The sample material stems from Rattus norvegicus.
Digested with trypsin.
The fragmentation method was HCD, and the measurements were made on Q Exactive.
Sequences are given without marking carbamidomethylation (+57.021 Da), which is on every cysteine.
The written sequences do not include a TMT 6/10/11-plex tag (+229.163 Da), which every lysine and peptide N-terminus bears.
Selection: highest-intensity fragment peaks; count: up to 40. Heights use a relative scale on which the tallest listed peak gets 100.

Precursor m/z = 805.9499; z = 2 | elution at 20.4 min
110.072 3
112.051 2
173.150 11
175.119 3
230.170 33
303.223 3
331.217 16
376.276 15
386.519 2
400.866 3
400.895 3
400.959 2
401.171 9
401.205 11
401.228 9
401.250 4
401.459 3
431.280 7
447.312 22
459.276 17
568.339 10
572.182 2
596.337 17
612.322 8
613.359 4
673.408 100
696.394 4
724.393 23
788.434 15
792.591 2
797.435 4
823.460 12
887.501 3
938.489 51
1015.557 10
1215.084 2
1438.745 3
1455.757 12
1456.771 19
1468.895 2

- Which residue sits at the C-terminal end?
  Lysine, written K.

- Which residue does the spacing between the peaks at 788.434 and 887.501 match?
  It works out to 99.067, which fits valine (V) (residue mass 99.068).

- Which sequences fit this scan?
  TQHQVDPEAK 99%

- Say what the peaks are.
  {"376.28": "y1", "447.31": "y2", "673.41": "y4", "788.43": "y5", "887.50": "y6", "1015.56": "y7", "331.22": "b1", "459.28": "b2", "596.34": "b3", "724.39": "b4", "823.46": "b5", "938.49": "b6", "303.22": "a1", "431.28": "a2", "568.34": "a3", "696.39": "a4", "797.44": "parent-NH3++", "110.07": "H immonium", "230.17": "tag ion"}